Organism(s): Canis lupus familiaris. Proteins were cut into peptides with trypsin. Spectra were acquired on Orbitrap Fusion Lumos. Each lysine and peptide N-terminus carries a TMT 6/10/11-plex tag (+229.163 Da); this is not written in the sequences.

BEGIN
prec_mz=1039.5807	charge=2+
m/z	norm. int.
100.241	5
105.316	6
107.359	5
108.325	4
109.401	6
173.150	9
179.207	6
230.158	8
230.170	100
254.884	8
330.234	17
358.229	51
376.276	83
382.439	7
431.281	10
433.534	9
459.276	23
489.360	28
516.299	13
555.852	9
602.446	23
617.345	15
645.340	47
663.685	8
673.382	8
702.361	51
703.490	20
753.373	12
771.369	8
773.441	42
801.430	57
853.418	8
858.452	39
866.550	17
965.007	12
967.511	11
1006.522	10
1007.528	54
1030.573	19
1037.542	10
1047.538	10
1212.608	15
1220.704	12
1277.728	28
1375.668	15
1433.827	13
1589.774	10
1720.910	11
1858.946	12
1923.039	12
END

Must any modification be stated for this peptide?
None.

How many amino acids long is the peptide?
Residue count: 15.

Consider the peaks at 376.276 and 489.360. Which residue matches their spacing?
gap=113.084; residue=leucine or isoleucine (L/I); residue mass=113.084

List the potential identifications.
QTGEGVGPQEYTLIK
Assignment confidence: 99%
Other contenders: none

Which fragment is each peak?
y1+ at 376.276 | y2+ at 489.360 | y3+ at 602.446 | y4+ at 703.490 | y5+ at 866.550 | y8+ at 1220.704 | y9+ at 1277.728 | y11+ at 1433.827 | b1+ at 358.229 | b2+ at 459.276 | b3+ at 516.299 | b4+ at 645.340 | b5+ at 702.361 | b6+ at 801.430 | b7+ at 858.452 | b10+ at 1212.608 | b11+ at 1375.668 | a1+ at 330.234 | a2+ at 431.281 | a4+ at 617.345 | prec-H2O++ at 1030.573 | whole tag at 230.170

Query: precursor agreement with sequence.
Using the theoretical m/z of 1039.5803, one obtains an error of +0.4 ppm.

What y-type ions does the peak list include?
y1, y2, y3, y4, y5, y8, y9 and y11.

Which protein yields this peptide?
Leucine--tRNA ligase, cytoplasmic (LARS1, A0A8C0QPR1), residues 254 to 268.